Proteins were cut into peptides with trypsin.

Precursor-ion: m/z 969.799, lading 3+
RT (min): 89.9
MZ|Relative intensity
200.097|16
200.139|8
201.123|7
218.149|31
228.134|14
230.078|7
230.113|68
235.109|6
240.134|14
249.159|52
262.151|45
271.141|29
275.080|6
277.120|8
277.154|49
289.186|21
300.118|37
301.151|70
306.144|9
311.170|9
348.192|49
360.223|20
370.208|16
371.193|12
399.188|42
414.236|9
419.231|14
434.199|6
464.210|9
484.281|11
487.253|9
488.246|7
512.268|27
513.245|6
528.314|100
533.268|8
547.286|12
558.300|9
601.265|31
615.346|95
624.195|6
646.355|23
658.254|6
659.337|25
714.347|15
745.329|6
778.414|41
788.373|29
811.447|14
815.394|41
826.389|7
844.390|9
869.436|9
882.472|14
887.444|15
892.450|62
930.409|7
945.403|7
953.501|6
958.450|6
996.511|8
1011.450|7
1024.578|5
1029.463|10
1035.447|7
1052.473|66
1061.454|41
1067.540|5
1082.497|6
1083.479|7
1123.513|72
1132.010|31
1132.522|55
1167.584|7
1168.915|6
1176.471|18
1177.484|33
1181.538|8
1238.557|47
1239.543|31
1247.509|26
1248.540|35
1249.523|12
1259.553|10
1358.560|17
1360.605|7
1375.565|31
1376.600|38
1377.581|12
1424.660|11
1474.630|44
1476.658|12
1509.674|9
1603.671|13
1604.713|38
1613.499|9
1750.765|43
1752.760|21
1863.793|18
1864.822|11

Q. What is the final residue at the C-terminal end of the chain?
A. Arginine, written R.

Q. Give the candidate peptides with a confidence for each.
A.
1) LYAAQVPSDVLFEVQADMDTLHSDSR | 99%

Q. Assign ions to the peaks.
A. 249.159 -> a2, 262.151 -> y2, 277.154 -> b2, 300.118 -> int. PSD, 306.144 -> int. YAA, 348.192 -> b3, 360.223 -> int. VLF, 370.208 -> int. AAQV, 399.188 -> y7-H2O²⁺, 419.231 -> b4, 434.199 -> int. YAAQ, 464.210 -> y4, 512.268 -> int. PSDVL, 547.286 -> b5, 601.265 -> y5, 646.355 -> b6, 659.337 -> int. PSDVLF, 714.347 -> y6, 815.394 -> y7, 930.409 -> y8, 1061.454 -> y9, 1176.471 -> y10, 1247.509 -> y11, 1358.560 -> y12-NH3, 1375.565 -> y12, 1474.630 -> y13, 1603.671 -> y14, 1750.765 -> y15

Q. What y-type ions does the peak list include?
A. y2, y4, y5, y6, y7, y8, y9, y10, y11, y12, y13, y14 and y15.

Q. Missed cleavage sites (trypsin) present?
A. Zero missed sites.

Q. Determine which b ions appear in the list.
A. b2, b3, b4, b5 and b6.